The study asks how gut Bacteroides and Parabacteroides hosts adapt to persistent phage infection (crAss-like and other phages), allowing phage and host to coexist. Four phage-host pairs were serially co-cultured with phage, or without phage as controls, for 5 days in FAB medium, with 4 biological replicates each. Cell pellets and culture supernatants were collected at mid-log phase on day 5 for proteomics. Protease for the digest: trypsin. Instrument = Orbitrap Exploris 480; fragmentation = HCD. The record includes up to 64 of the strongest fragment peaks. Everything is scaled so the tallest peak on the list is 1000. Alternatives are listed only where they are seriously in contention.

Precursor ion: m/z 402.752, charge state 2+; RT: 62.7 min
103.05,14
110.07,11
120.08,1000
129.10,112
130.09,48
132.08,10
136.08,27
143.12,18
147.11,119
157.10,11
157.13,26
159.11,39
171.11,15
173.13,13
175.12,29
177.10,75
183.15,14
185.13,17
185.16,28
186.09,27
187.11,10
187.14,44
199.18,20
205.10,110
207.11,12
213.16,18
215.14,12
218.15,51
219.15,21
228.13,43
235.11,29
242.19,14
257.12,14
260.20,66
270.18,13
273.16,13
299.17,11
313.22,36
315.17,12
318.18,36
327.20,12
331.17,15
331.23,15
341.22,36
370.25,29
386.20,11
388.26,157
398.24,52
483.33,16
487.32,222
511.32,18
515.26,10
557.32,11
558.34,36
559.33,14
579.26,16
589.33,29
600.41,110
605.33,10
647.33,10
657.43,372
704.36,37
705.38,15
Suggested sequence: FGIVGAIK
Assignment confidence: very high, 99%
Monoisotopic mass: 803.4905 Da
Share of listed intensity explained: 79%
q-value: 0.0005
Observed mass: 803.489 Da
Stretches of unproven order: none
Ions assigned: {"y1": 147.11, "y2": 260.20, "y3": 331.23, "y4": 388.26, "y5": 487.32, "y6": 600.41, "y7": 657.43, "b2": 205.10, "b3": 318.18, "y1-H2O": 129.10, "y1-NH3": 130.09, "y2-H2O": 242.19, "y3-H2O": 313.22, "y4-H2O": 370.25, "a2": 177.10, "int GI-CO": 143.12, "int VG": 157.10, "int AI-CO": 157.13, "int GI": 171.11, "int AI": 185.13, "int IV-CO": 185.16, "int IV": 213.16, "int VGA": 228.13, "int GIV": 270.18, "int GIVG": 327.20, "int IVGA": 341.22, "imm(F)": 120.08}